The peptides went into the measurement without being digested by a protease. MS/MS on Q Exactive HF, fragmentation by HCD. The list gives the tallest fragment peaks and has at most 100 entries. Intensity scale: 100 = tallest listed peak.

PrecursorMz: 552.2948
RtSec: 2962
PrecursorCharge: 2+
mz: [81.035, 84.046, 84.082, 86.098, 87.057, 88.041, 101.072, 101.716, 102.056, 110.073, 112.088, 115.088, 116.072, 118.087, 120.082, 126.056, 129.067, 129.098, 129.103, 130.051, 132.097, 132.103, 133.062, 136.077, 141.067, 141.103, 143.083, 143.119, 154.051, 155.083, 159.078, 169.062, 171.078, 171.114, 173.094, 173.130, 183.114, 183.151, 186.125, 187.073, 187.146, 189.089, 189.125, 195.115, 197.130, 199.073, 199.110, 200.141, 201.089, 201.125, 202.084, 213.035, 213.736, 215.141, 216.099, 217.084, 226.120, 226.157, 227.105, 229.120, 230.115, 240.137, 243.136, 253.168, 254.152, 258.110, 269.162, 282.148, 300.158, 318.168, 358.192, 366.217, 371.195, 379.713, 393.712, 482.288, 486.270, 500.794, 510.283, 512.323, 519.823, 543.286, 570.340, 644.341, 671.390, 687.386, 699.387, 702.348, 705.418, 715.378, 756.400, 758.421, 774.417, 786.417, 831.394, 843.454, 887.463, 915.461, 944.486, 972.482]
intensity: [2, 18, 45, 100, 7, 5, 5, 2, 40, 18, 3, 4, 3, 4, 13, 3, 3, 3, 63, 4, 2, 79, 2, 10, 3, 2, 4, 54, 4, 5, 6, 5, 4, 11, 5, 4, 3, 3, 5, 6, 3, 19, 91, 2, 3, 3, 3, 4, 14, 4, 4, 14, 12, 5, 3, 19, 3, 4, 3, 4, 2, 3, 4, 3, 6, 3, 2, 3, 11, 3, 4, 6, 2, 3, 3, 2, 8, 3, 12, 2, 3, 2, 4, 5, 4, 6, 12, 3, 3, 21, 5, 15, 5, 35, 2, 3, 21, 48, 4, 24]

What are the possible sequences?
1. SELRTGAAEGL | very strong

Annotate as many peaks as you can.
y1 +L 132.103 | y2 +G 189.125 | y3 +E 318.168 | y8 774.417 | b2 +SE 217.084 | b4 +LR 486.270 | b6 +TG 644.341 | b7 +A 715.378 | b7(2+) 358.192 | b8 +A 786.417 | b8(2+) 393.712 | b9 +E 915.461 | b10 +G 972.482 | y2-18 171.114 | y3-18 300.158 | y4-18 371.195 | y8-18 756.400 | b2-18 199.073 | a2 189.089 | a7 687.386 | a8 758.421 | a9 887.463 | a10 944.486 | parent-18(2+) 543.286 | int. GA-28 101.072 | int. AA-28 115.088 | int. GA 129.067 | int. TG-18 141.067 | int. AA 143.083 | int. TG 159.078 | int. EG-18 169.062 | int. AE-28 173.094 | int. EG 187.073 | int. AE 201.089 | int. EL-28 215.141 | int. TGA 230.115 | int. EL 243.136 | int. AEG 258.110 | Imm-E-18 84.046 | Imm-L/I 86.098 | Imm-E 102.056 | Imm-R-17 112.088